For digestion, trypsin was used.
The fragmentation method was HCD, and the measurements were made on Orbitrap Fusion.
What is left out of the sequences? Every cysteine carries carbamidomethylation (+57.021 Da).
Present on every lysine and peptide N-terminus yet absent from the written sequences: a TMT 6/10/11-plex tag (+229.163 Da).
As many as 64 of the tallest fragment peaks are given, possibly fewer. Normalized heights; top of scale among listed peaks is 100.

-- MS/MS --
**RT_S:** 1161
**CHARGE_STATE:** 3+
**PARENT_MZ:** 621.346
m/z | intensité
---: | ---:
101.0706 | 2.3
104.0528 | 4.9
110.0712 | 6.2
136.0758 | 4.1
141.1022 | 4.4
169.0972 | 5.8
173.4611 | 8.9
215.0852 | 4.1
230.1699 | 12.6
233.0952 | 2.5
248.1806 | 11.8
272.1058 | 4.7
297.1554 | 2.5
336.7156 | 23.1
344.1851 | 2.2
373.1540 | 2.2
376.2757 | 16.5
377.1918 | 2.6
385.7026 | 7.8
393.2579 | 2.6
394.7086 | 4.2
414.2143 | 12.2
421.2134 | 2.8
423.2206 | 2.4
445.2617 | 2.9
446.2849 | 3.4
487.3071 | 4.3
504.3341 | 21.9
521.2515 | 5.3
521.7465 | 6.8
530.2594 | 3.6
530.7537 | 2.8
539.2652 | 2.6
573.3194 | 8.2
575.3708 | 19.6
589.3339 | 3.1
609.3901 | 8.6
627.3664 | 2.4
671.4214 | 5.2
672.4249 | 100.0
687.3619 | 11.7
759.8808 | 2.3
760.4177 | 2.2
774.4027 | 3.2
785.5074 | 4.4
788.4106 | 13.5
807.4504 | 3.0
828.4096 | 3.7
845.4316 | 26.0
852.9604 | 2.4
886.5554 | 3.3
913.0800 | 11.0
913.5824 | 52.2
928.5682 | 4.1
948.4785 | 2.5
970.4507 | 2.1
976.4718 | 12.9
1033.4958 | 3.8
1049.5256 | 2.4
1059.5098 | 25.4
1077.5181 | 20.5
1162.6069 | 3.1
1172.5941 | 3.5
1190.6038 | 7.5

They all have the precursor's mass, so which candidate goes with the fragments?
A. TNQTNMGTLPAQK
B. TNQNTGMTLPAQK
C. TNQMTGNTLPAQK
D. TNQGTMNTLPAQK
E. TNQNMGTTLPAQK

B
Matching b and y ions: 14 for A, 16 for B, 13 for C, 13 for D and 14 for E.

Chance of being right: 99%
Identified fragments: 376.2757 (y1), 504.3341 (y2), 575.3708 (y3), 672.4249 (y4), 336.7156 (y4 2+), 785.5074 (y5), 393.2579 (y5 2+), 886.5554 (y6), 445.2617 (b2), 573.3194 (b3), 687.3619 (b4), 788.4106 (b5), 845.4316 (b6), 976.4718 (b7), 1077.5181 (b8), 1190.6038 (b9), 487.3071 (y2-NH3), 828.4096 (b6-NH3), 1059.5098 (b8-H2O), 1172.5941 (b9-H2O), 760.4177 (a5), 948.4785 (a7), 1049.5256 (a8), 1162.6069 (a9), 141.1022 (internal PA-CO), 169.0972 (internal PA), 215.0852 (internal MT-H2O), 233.0952 (internal MT), 297.1554 (internal PAQ), 101.0706 (immonium Q), 104.0528 (immonium M), 230.1699 (intact tag)